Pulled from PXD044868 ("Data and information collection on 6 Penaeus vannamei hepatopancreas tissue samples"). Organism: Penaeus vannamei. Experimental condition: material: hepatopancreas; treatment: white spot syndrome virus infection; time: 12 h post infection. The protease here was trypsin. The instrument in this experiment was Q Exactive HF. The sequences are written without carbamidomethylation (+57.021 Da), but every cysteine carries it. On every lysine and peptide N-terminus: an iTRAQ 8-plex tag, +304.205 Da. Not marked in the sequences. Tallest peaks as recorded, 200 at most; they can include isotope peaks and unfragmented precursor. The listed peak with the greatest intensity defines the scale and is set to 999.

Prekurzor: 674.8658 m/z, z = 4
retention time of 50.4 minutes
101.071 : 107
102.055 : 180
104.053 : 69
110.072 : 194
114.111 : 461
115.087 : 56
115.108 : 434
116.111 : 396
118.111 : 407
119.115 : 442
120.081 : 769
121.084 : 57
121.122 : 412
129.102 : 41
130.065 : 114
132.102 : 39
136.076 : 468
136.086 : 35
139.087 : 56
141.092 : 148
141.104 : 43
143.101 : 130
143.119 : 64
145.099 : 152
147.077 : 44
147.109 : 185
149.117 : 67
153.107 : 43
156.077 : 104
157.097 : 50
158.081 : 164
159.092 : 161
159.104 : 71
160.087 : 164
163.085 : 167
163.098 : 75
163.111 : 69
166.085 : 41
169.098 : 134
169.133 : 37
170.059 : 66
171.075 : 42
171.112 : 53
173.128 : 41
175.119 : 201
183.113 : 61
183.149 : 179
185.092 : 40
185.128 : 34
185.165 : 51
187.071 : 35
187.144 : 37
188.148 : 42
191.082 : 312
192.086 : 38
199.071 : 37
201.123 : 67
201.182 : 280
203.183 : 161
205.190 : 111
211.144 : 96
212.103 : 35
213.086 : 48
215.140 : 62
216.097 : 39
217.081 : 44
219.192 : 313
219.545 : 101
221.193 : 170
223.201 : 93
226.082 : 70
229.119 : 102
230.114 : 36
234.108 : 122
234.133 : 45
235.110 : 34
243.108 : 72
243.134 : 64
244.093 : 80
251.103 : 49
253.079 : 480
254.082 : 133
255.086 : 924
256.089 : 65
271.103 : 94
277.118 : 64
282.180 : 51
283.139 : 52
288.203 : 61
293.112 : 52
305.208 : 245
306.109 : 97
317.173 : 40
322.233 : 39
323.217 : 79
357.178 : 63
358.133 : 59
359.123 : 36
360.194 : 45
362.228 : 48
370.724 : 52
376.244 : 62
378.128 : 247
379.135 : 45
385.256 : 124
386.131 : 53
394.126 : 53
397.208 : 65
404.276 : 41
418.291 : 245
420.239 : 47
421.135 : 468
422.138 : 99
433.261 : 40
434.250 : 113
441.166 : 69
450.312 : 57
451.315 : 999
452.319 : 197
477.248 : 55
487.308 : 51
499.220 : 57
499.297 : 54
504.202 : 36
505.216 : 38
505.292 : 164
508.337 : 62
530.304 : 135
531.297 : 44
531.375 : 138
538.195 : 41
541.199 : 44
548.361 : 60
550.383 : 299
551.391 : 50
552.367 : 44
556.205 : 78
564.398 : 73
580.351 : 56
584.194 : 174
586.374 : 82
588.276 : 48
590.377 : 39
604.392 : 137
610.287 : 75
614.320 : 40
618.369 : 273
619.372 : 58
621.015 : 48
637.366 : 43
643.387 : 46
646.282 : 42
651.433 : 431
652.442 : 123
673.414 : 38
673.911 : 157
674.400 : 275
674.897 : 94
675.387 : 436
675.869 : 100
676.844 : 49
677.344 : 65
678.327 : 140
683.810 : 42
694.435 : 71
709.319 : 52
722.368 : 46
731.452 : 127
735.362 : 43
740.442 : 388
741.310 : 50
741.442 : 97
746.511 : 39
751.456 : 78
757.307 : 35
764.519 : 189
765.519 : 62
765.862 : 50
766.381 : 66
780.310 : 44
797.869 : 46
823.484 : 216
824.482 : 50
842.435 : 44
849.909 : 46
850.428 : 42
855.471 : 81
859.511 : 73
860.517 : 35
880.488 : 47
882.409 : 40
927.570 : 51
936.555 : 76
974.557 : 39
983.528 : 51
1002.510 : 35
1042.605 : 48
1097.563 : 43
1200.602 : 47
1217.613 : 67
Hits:
  EAILQNEDVIAVNQDPLGIQGR, probability 90%
Elemental formula: C109[13C]7H194N33[15N]O39; Calculated mass: 2695.4448 Da; Bonds covered: 14 of 21; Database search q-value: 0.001; Protein: Alpha-galactosidase (C7M84_008819, A0A3R7M4M2); Protein positions: 405-426; Species: Penaeus vannamei; Stretches of unproven order: N6-D8, V9-V12, G18-I19, Q20-G21
Peaks accounted for:
- 175.119: y1
- 360.194: y3
- 530.304: y5
- 643.387: y6
- 740.442: y7
- 370.724: y7²⁺
- 855.471: y8
- 983.528: y9
- 1097.563: y10
- 434.250: b1
- 505.292: b2
- 618.369: b3
- 731.452: b4
- 859.511: b5
- 1217.613: b8
- 1200.602: b8-NH3
- 590.377: a3
- 101.071: immonium Q
- 102.055: immonium E
- 114.111: reporter ion
- 115.108: reporter ion
- 116.111: reporter ion
- 118.111: reporter ion
- 119.115: reporter ion
- 121.122: reporter ion
- 619.372: b3 iso1
- 741.442: y7 iso1
- 860.517: b5 iso1